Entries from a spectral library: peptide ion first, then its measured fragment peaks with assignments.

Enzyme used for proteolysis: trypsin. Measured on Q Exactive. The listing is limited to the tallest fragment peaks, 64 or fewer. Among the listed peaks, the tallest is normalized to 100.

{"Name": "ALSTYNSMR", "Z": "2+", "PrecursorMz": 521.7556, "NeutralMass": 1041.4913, "peakList": [[101.0708, 9], [102.0554, 18], [110.0717, 13], [115.0871, 7], [116.0712, 11], [120.0813, 9], [129.1027, 91], [130.0867, 26], [131.1183, 100], [136.0762, 56, "imm. Y"], [140.0711, 10], [143.0822, 7], [147.1131, 37], [157.1341, 82, "a2"], [158.0927, 7, "y1-NH3"], [161.0921, 11], [167.0551, 10], [175.1194, 27, "y1"], [185.1289, 32, "b2"], [195.0765, 6], [200.1397, 9], [201.0870, 13], [208.0975, 32], [213.0871, 11], [218.1504, 44], [225.1237, 38], [231.0983, 7], [241.0814, 20], [242.1503, 42], [246.1566, 8], [256.1664, 19], [259.0931, 12], [272.1255, 18], [289.1871, 66], [299.0614, 13], [301.0606, 23], [312.1189, 27], [327.2030, 14], [330.1298, 24], [367.1993, 6], [370.1243, 14], [383.1573, 20], [385.2083, 11], [393.1918, 11, "y3"], [401.1682, 25], [402.2737, 33], [441.1607, 36], [473.3105, 26], [507.2355, 19, "y4"], [512.2018, 30], [514.2538, 7], [544.3481, 26], [599.1180, 18], [628.3390, 8], [670.2941, 21, "y5"], [673.3860, 26], [753.3682, 6], [771.3431, 16, "y6"], [784.4247, 6], [802.4298, 52], [858.3765, 67, "y7"], [881.4517, 9], [912.4855, 40], [913.4590, 12]]}
Assignment confidence: confident, 99%

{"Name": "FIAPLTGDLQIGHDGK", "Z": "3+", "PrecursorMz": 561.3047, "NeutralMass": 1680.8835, "peakList": [[101.0709, 5, "imm. Q"], [110.0719, 12, "imm. H"], [120.0815, 100, "imm. F"], [129.1027, 27, "y1-H2O"], [130.0657, 17], [130.0862, 9, "y1-NH3"], [132.0819, 13], [133.0434, 12], [136.0762, 20], [141.1028, 15], [147.1133, 11, "y1"], [157.1338, 8], [158.0966, 10], [169.0977, 15], [169.1338, 5], [170.0605, 20], [175.1196, 24], [183.1497, 31], [195.0882, 5], [197.1291, 5], [201.1235, 4], [203.1031, 8], [204.1348, 10, "y2"], [207.1138, 19], [211.1453, 12], [215.1399, 7], [230.1293, 10], [233.1658, 76, "a2"], [241.0980, 4], [246.1560, 15], [249.1614, 5], [253.0933, 5], [258.1236, 7], [260.1966, 4], [261.1604, 22, "b2"], [263.1400, 4], [274.1024, 6, "internal TGD"], [276.0651, 7], [312.1931, 5, "internal PLT"], [317.1758, 42], [319.1618, 9, "y3"], [369.2487, 4], [405.1081, 9], [442.4803, 5], [456.2217, 7, "y4"], [484.2393, 7, "internal PLTGD"], [513.2429, 21, "y5"], [537.3169, 20], [616.2887, 4], [626.3250, 14, "y6"], [652.3444, 13], [723.3828, 28], [737.3651, 7, "y7-NH3"], [836.4622, 10], [865.3671, 7], [868.4432, 4], [890.4637, 6], [937.4503, 4], [1039.5042, 4], [1040.5200, 7], [1080.5269, 11], [1140.5746, 13, "y11"], [1141.5631, 6], [1240.5659, 8]]}
Assignment confidence: confident, 99%

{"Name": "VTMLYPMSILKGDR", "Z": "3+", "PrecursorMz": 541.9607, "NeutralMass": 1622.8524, "peakList": [[104.0537, 21, "imm. M"], [110.0721, 4], [111.0922, 1], [120.0813, 25], [129.1025, 8], [136.0763, 31, "imm. Y"], [138.0917, 2], [153.1026, 13], [155.1183, 1], [158.0918, 5, "y1-NH3"], [172.1160, 6], [173.1291, 19, "a2"], [175.1194, 24, "y1"], [183.1135, 8, "b2-H2O"], [199.1813, 5, "internal IL-CO"], [201.1059, 11, "internal PM-CO"], [201.1241, 17, "b2"], [205.1006, 15, "internal TM-CO"], [215.1396, 1], [217.1374, 23, "internal ML-CO"], [223.1673, 3], [227.1758, 3, "internal IL"], [229.1006, 7, "internal PM"], [232.1402, 1], [233.0960, 17, "internal TM"], [233.1286, 3, "internal YP-CO"], [242.1873, 2, "internal LK"], [245.1325, 7, "internal ML"], [249.1606, 8], [253.0933, 6], [255.2070, 13], [261.1252, 3, "internal YP"], [313.1867, 13], [314.1548, 8, "b3-H2O"], [314.2082, 4, "internal SIL"], [316.1340, 8, "internal PMS"], [346.1833, 11], [347.1694, 5, "y3"], [367.1365, 2], [394.7361, 4, "y7²⁺"], [401.2218, 2], [411.2071, 2], [429.2160, 4, "internal PMSI"], [441.2136, 2], [475.2252, 7], [475.2682, 4, "y4"], [496.1796, 5], [567.2154, 11], [588.3138, 21], [589.3325, 5], [590.3087, 7], [595.2363, 5], [666.2888, 13], [701.4058, 16], [788.4650, 35, "y7"], [813.3511, 7], [814.4777, 4], [821.5770, 1], [842.4395, 2], [919.5043, 35, "y8"], [999.5264, 2, "y9-NH3"], [1016.5587, 100, "y9"], [1179.6210, 4, "y10"], [1214.4465, 1]]}
Assignment confidence: confident, 99%

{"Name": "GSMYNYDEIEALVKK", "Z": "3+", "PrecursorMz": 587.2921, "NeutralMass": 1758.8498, "peakList": [[102.0556, 15, "imm. E"], [104.0533, 67, "imm. M"], [117.0662, 11, "a2"], [119.0497, 4], [120.0813, 6], [127.0504, 3, "b2-H2O"], [129.1026, 42, "y1-H2O"], [130.0864, 7, "y1-NH3"], [136.0758, 100, "imm. Y"], [143.0818, 9], [146.0606, 4], [147.1126, 13, "y1"], [157.1333, 3, "internal AL-CO"], [159.0916, 6], [169.1337, 6], [185.1286, 5, "internal AL"], [191.0838, 8], [197.1284, 5], [201.0874, 8, "internal EA"], [204.1340, 3], [215.1390, 4, "internal EI-CO"], [222.0952, 6], [228.1348, 4], [228.1702, 7, "internal VK"], [233.0925, 15], [243.1338, 4, "internal EI"], [245.0759, 6, "internal DE"], [250.1188, 16, "internal YN-CO"], [257.1975, 4, "y2-H2O"], [258.0903, 9, "b3-H2O"], [261.0875, 9], [267.1163, 21, "internal MY-CO"], [275.2080, 23, "y2"], [278.1138, 23, "internal YN"], [279.0946, 5], [289.1140, 9], [295.1114, 3, "internal MY"], [314.1714, 13, "internal IEA"], [362.2033, 5], [374.2770, 12, "y3"], [393.1396, 4, "internal NYD"], [396.1551, 3], [408.1392, 5, "internal YDE"], [409.1520, 4, "internal MYN"], [413.2393, 3, "internal EALV"], [475.2856, 3], [487.3621, 6, "y4"], [541.3437, 12], [546.3303, 5], [558.2437, 6], [558.3979, 13, "y5"], [669.4208, 4], [676.4139, 3], [687.4413, 21, "y6"], [704.4095, 7], [730.4174, 3], [732.4004, 6], [800.5266, 8, "y7"], [805.4507, 4], [833.4516, 12], [859.4581, 3], [929.5675, 8, "y8"], [1044.5913, 18, "y9"], [1207.6636, 10, "y10"]]}
Assignment confidence: confident, 99%

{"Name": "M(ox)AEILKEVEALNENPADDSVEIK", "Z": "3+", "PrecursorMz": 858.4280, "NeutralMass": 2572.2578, "peakList": [[101.0709, 5], [102.0552, 15, "imm. E"], [110.0718, 6], [120.0810, 7], [127.0867, 10], [129.1027, 38, "y1-H2O"], [130.0861, 16, "y1-NH3"], [136.0758, 5], [141.1023, 5, "internal PA-CO"], [147.1131, 29, "y1"], [155.0814, 10, "b2-CH4SO"], [169.0965, 8, "internal PA"], [183.1126, 7], [191.0854, 30, "a2"], [199.0711, 5], [201.0862, 4, "internal AE"], [201.1234, 8, "internal EV-CO"], [215.1396, 6], [216.0983, 4, "internal NE-CO"], [219.0800, 43, "b2"], [226.0813, 15, "internal NE-H2O"], [228.1345, 12, "internal LN"], [229.1185, 11, "internal EV"], [244.0930, 25, "internal NE"], [260.1983, 33, "y2"], [284.1234, 31, "b3-CH4SO"], [300.0843, 5], [316.1498, 5, "internal SVE"], [348.1225, 43, "b3"], [365.1802, 5], [371.2278, 22, "y3-H2O"], [383.1919, 5], [389.2398, 16, "y3"], [397.2065, 7, "b4-CH4SO"], [399.1514, 24, "internal PADD"], [443.7277, 5], [461.2070, 23, "b4"], [486.1808, 5, "internal PADDS"], [487.2476, 16, "y9²⁺"], [527.7468, 5], [530.2734, 6, "b9²⁺"], [557.2903, 7], [565.7930, 6, "b10²⁺"], [567.2399, 7], [574.2877, 9, "b5"], [575.3391, 15, "y5"], [670.3755, 9], [690.3684, 12, "y6"], [714.2932, 20], [805.3953, 13, "y7"], [806.3884, 8], [831.4278, 10, "b7"], [876.4450, 9], [877.4232, 5], [912.4883, 5, "b8-H2O"], [930.4871, 8], [973.4865, 100, "y9"], [1060.5554, 7], [1087.5212, 22, "y10"], [1130.5604, 8], [1187.1626, 5], [1200.5498, 5], [2220.1377, 5], [2569.8103, 5]]}
Assignment confidence: confident, 99%

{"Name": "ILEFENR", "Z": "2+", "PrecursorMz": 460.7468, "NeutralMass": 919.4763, "peakList": [[102.0540, 8, "imm. E"], [112.0870, 5, "imm. R-NH3"], [113.0712, 2], [115.0868, 2], [116.0709, 2], [120.0811, 17, "imm. F"], [129.1025, 4], [136.0756, 4], [157.0722, 4], [157.1082, 3, "y1-H2O"], [158.0922, 11, "y1-NH3"], [173.1274, 1], [175.1191, 28, "y1"], [199.1806, 78, "a2"], [212.1021, 2], [213.0862, 1], [215.1392, 8, "internal LE-CO"], [217.0804, 1], [226.0822, 2, "internal EN-H2O"], [227.0667, 1], [227.1752, 17, "b2"], [229.1551, 2], [231.1132, 11], [238.0815, 2], [243.1341, 10, "internal LE"], [244.0923, 2, "internal EN"], [247.1400, 1], [249.1236, 17, "internal EF-CO"], [254.1249, 2], [255.1090, 7], [259.1073, 8, "internal EF-H2O"], [272.1358, 21, "y2-NH3"], [277.1194, 9, "internal EF"], [289.1623, 41, "y2"], [323.1340, 2], [324.1221, 1], [340.1640, 1], [360.1567, 1], [366.1406, 8], [383.1664, 3], [384.1514, 2], [388.1499, 1, "internal EFE-H2O"], [391.1605, 2, "internal FEN"], [400.1939, 1, "y3-H2O"], [401.1786, 3, "y3-NH3"], [406.1630, 1, "internal EFE"], [418.2058, 13, "y3"], [531.2239, 2], [548.2453, 6, "y4-NH3"], [565.2737, 58, "y4"], [568.1512, 1], [660.2654, 1], [676.3073, 21, "y5-H2O"], [677.2982, 15], [694.3157, 100, "y5"], [715.1527, 1], [791.3778, 2], [807.3984, 65, "y6"], [829.1523, 1]]}
Assignment confidence: confident, 99%